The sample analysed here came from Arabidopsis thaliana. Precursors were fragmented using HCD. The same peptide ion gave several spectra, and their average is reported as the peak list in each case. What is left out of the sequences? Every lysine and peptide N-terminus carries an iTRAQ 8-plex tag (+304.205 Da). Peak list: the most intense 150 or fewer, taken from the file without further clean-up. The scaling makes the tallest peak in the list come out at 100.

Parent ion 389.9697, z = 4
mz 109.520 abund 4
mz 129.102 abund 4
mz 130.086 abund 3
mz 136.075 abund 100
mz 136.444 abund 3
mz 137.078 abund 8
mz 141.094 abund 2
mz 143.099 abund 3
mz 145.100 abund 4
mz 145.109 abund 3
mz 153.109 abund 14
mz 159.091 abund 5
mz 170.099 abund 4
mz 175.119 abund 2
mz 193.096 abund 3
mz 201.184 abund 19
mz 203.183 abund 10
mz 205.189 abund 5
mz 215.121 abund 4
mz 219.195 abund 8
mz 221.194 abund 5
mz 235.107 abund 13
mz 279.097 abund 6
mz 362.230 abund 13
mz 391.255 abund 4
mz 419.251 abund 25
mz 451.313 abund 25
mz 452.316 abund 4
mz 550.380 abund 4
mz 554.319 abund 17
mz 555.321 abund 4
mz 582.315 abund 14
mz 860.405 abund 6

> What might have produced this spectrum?
GGYYDFVK
Certainty: very strong

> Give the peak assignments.
136.075 = Imm-Y | 137.078 = Imm-Y M+1 | 279.097 = int YD | 362.230 = b1 | 419.251 = b2 | 451.313 = y1 | 452.316 = y1 M+1 | 550.380 = y2 | 554.319 = a3 | 555.321 = a3 M+1 | 582.315 = b3 | 860.405 = b5

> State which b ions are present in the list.
b1, b2, b3 and b5.